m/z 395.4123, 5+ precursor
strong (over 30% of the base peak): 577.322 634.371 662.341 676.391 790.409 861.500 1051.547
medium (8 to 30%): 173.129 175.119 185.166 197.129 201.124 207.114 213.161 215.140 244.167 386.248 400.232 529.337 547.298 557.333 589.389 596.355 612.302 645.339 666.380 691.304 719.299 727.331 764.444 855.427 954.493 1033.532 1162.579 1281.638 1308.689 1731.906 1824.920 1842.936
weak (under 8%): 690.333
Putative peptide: LQSHLLTEPVKDHNWR - almost certain
PTMs: none
Elemental formula: C88H137N27O25
Error: -1.4 ppm
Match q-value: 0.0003
From protein: Tripartite motif-containing protein 16 (TRIM16, O95361)
Species: Homo sapiens
Order not shown by the fragments: L1-Q2, S3-L6, T7-E8, H13-W15
Fragment ions: y_1 (175.119), y_4 (612.302), y_5 (727.331), y_6 (855.427), y_7 (954.493), y_8-H2O (1033.532), y_8 (1051.547), y_9-H2O (1162.579), y_10 (1281.638), y_14 (1731.906), y_15-NH3 (1842.936)

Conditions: The sample is from Homo sapiens. For digestion, trypsin was used. Measurements were performed with Orbitrap Exploris 480 as the instrument. Charge deconvolution was applied to those fragments whose charge was readable.